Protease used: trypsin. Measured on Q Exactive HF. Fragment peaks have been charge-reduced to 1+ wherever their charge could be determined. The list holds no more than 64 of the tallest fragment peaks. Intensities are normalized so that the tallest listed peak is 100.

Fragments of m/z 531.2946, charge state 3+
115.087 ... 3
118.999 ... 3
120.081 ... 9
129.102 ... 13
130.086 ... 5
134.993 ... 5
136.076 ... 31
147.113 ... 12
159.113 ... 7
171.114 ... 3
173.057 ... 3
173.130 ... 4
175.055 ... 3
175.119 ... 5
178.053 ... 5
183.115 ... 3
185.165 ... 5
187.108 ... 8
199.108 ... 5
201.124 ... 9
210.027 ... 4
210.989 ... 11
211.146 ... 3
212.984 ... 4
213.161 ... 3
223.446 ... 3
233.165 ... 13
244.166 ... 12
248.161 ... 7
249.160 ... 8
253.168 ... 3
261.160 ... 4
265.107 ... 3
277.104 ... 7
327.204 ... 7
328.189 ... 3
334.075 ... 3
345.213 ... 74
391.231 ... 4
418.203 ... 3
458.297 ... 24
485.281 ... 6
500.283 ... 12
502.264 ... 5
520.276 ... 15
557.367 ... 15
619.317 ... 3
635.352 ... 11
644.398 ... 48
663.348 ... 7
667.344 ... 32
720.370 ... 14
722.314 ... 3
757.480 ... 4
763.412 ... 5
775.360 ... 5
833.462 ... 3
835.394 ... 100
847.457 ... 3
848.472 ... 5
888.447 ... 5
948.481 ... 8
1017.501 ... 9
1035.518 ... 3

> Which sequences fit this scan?
#1 IRETYGDLSVLPTK: very high, 99%

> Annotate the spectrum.
147.113 [y1]; 248.161 [y2]; 345.213 [y3]; 458.297 [y4]; 557.367 [y5]; 644.398 [y6]; 757.480 [y7]; 500.283 [b4]; 663.348 [b5]; 720.370 [b6]; 835.394 [b7]; 418.203 [b7^2+]; 948.481 [b8]; 1035.518 [b9]; 129.102 [y1-H2O]; 130.086 [y1-NH3]; 327.204 [y3-H2O]; 328.189 [y3-NH3]; 253.168 [b2-NH3]; 1017.501 [b9-H2O]; 635.352 [a5]; 159.113 [internal-SV-CO]; 171.114 [internal-PT-CO]; 173.057 [internal-GD]; 173.130 [internal-LS-CO]; 183.115 [internal-LS-H2O]; 185.165 [internal-VL-CO]; 187.108 [internal-SV]; 199.108 [internal-PT]; 201.124 [internal-LS]; 211.146 [internal-LP]; 213.161 [internal-VL]; 136.076 [immonium Y]